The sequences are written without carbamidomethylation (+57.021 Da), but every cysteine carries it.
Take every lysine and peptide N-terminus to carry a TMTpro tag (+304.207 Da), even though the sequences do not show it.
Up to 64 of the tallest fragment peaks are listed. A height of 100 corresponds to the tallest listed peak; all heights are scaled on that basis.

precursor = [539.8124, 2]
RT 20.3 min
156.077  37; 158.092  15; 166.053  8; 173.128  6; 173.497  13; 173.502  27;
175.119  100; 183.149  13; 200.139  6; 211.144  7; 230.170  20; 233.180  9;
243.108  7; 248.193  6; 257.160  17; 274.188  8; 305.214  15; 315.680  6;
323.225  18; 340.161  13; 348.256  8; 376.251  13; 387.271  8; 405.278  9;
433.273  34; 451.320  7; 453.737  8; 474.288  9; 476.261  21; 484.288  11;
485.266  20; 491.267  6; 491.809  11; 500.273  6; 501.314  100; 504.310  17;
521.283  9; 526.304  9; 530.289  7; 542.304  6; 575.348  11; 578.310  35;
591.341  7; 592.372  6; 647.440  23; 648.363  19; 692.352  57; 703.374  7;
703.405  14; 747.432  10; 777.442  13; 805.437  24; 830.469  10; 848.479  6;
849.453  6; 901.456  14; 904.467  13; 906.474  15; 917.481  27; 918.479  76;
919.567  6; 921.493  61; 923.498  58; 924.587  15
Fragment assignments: 175.119 y1 | 274.188 y2 | 387.271 y3 | 501.314 y4 | 703.374 y6 | 376.251 b1 | 578.310 b3 | 692.352 b4 | 805.437 b5 | 158.092 y1-NH3 | 257.160 y2-NH3 | 484.288 y4-NH3 | 348.256 a1 | 777.442 a5 | 305.214 tag ion
Suggested sequence: ASDNLVR (confidence 0.98)
Molecular formula: C39[13C]7H80N12[15N]2O15
Error: -0.1 ppm
Intensity explained: 36%
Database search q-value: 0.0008
Neutral mass: 1077.610 Da

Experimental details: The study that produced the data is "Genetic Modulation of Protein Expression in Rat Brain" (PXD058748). The sample was taken from Rattus norvegicus. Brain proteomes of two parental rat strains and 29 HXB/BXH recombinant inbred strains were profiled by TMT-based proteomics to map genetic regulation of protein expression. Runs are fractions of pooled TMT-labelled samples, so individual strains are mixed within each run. Sample details: material: whole brain. Digestion: trypsin. Tandem mass spectra were obtained on Orbitrap Fusion by means of HCD fragmentation.